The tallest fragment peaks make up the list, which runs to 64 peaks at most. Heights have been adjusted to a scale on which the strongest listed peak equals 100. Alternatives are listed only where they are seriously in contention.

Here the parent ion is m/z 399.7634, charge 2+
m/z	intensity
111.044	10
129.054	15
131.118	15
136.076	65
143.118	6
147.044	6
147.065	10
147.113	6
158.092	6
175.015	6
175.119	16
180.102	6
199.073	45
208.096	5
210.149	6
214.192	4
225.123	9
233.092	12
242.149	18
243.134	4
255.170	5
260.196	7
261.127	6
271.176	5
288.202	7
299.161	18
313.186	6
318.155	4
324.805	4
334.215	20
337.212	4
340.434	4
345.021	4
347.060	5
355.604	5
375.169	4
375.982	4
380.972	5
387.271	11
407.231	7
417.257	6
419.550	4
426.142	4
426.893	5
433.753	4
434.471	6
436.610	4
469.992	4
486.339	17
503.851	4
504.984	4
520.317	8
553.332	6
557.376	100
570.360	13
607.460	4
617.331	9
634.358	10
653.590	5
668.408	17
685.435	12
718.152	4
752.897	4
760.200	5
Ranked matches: {"LQAVVLR": "confident"}
Mods: none; Chemical formula: C36H67N11O9; Theoretical neutral mass: 797.5123 Da; Precursor mass error: -0.1 ppm; Cleavages seen: 6 of 6; From protein: RING-type E3 ubiquitin transferase (CHLRE_09g389450v5, A0A2K3DDL6); Residues: 469-475; Taxon: Chlamydomonas reinhardtii; Precursor neutral mass: 797.512 Da; Order taken from the database: none
Ion assignments: 175.119 y1 +R | 288.202 y2 +L | 387.271 y3 +V | 486.339 y4 +V | 557.376 y5 +A | 685.435 y6 +Q | 242.149 b2 +LQ | 313.186 b3 +A | 158.092 y1-NH3 | 271.176 y2-NH3 | 668.408 y6-NH3 | 225.123 b2-NH3

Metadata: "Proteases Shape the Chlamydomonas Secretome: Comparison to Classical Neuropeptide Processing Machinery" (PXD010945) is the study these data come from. The sample originates from Chlamydomonas reinhardtii. The sample: material: soluble secretome of mating gametes; extract: SDS-PAGE gel slice, tryptic digest. Protease used: trypsin. Instrument = Orbitrap Fusion.